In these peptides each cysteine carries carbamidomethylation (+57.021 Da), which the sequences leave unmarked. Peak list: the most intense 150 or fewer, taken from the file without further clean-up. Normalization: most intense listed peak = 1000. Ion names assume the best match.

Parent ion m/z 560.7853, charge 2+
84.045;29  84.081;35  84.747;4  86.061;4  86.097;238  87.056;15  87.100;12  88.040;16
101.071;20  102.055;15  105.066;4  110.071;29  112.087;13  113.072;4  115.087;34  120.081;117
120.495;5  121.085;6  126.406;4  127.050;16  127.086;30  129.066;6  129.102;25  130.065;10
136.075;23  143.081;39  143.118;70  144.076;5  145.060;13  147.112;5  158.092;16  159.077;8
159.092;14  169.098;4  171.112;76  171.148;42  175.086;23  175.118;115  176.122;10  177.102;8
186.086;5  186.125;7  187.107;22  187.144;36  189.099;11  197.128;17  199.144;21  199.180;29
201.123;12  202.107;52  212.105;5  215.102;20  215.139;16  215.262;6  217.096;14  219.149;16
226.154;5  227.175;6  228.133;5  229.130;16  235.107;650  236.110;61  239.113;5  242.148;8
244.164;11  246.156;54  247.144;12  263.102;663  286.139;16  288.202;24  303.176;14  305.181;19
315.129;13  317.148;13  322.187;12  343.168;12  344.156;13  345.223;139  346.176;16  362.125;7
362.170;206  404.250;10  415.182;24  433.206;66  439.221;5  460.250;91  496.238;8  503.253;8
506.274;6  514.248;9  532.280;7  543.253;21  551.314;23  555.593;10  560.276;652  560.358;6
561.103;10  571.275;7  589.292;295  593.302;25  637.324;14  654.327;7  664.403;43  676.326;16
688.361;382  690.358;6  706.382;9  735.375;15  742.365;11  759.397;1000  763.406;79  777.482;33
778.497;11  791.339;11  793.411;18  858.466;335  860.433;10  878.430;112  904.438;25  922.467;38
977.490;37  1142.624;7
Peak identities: 175.118 [y1]; 246.156 [y2]; 345.223 [y3]; 460.250 [y4]; 589.292 [y5]; 688.361 [y6]; 759.397 [y7]; 858.466 [y8]; 263.102 [b2]; 362.170 [b3]; 433.206 [b4]; 532.280 [b5]; 158.092 [y1-NH3]; 229.130 [y2-NH3]; 742.365 [y7-NH3]; 344.156 [b3-H2O]; 88.040 [a1]; 235.107 [a2]; 143.118 [int VA-CO]; 171.112 [int VA]; 187.107 [int DV-CO]; 215.102 [int DV]; 219.149 [int FV-CO]; 247.144 [int FV]; 286.139 [int DVA]; 415.182 [int AVED]; 84.045 [imm(E-H2O)]; 102.055 [imm(E)]; 112.087 [imm(R-NH3)]; 120.081 [imm(F)]; 121.085 [imm(F) 13C]; 176.122 [y1 13C]; 236.110 [a2 13C]
Top candidate: DFVAVEDVAR
Assignment confidence: confident, 99%
Backbone bonds with an ion: 8 of 9; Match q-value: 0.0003; Precursor neutral mass: 1119.556 Da; Order taken from the database: D1-F2

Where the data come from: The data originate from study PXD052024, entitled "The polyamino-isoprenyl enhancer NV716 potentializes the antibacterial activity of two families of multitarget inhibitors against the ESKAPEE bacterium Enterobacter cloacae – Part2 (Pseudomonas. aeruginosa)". The sample derives from Pseudomonas aeruginosa BWHPSA046. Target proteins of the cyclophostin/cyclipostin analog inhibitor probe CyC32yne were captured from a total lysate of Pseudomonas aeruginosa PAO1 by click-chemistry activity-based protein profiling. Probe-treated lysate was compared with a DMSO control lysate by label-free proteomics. The protease used was trypsin. The instrument used was Q Exactive Plus. Fragment m/z values are singly charged equivalents where a charge could be assigned, and as recorded otherwise.